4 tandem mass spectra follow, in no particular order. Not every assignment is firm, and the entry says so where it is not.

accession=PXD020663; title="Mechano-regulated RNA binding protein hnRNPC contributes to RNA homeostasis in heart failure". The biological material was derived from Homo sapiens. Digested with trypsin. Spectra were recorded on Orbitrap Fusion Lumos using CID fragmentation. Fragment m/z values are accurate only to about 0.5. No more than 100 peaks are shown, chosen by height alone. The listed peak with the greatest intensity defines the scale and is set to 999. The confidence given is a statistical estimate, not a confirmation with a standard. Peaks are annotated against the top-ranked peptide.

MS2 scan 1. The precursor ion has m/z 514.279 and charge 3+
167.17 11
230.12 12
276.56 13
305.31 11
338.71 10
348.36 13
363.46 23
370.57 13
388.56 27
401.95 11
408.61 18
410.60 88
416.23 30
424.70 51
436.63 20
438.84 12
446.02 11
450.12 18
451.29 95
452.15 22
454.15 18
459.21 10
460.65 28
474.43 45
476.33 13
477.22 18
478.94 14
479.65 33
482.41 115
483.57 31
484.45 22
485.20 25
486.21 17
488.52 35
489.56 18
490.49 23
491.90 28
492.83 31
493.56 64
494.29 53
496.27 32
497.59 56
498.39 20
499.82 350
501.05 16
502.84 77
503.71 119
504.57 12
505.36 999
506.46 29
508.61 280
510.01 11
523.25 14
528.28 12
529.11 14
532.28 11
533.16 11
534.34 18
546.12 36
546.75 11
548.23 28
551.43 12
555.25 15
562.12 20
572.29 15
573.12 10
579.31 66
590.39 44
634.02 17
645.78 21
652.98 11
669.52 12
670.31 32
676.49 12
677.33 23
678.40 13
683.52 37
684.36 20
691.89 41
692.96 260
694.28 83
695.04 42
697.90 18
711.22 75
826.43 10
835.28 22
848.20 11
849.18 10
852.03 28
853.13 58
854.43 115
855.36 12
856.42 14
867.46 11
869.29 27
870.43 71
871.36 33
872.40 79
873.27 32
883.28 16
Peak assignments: none
Peptide call: no confident match

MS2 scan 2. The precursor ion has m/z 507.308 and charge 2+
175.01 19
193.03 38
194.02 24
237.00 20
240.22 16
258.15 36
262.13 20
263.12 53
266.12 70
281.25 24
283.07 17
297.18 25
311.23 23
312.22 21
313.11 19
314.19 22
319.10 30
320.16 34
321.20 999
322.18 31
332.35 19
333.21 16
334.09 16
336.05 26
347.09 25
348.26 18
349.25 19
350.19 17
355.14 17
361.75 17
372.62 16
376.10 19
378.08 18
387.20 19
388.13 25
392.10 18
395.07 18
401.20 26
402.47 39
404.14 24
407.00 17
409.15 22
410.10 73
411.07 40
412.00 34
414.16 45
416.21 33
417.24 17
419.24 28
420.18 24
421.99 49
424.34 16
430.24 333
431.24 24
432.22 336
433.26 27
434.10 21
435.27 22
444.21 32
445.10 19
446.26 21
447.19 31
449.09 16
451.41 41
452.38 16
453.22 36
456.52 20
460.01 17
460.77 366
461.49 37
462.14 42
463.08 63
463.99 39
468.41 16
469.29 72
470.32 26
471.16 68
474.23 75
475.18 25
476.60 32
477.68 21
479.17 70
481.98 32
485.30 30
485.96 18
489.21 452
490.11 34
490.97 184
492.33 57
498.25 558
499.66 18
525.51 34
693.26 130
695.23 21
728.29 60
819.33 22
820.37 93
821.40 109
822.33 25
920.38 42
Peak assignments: none
Peptide call: none found

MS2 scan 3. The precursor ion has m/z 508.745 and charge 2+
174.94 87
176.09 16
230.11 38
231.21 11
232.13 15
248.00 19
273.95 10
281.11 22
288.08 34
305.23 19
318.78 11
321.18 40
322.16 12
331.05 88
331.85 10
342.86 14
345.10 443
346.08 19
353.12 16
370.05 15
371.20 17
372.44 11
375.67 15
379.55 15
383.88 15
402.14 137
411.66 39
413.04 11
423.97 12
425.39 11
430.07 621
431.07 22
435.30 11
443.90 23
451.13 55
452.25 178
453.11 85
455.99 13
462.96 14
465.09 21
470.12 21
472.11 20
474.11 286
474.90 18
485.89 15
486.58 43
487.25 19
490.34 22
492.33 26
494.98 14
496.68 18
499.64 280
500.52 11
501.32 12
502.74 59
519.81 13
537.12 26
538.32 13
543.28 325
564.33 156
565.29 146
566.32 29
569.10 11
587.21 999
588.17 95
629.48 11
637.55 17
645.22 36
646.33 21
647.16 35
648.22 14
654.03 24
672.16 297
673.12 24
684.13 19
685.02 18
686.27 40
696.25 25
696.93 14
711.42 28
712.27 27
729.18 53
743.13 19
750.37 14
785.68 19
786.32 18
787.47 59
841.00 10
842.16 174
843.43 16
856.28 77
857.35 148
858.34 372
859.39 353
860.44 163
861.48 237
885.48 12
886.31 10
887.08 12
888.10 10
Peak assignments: y1 (174.94), y3 (345.10), y4 (402.14), prec-H2O²⁺ (499.64), y6 (588.17), b7 (672.16), b7+i (673.12), b9 (842.16)
Peptide call: [Acetyl]-MGTPGEGLGR (about even)

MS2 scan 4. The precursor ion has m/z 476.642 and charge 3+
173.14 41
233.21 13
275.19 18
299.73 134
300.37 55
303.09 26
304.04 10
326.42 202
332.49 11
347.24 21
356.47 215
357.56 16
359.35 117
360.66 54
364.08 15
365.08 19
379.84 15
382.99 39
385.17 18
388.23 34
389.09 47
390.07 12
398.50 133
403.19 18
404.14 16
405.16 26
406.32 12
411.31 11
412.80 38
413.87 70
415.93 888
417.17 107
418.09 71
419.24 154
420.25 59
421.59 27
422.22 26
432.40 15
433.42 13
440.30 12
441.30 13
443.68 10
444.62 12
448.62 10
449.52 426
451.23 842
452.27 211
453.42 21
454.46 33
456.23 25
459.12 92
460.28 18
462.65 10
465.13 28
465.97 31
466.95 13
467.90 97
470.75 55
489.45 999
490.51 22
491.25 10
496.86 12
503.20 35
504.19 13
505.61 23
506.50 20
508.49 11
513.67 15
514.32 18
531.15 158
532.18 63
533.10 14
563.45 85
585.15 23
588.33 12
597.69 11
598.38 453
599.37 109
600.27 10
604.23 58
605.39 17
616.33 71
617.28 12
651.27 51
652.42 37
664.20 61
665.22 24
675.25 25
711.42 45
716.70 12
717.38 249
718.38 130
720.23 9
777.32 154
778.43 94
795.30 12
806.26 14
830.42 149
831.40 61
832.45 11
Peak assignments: y2²⁺ (299.73), y3²⁺ (356.47), b4²⁺ (359.35), y4²⁺ (412.80), b5²⁺ (415.93), y1 (451.23), y1+i (452.27), b6²⁺ (489.45), y2 (598.38), y2+i (599.37), b3 (604.23), b3+i (605.39), y3 (711.42), b4 (717.38), b4+i (718.38), b5 (830.42), b5+i (831.40)
Peptide call: [TMTpro]-EGIILFK[TMTpro] (less likely); or [TMTpro]-ILDAIFK[TMTpro] (less likely); or [TMTpro]-IAIDLFK[TMTpro] (less likely)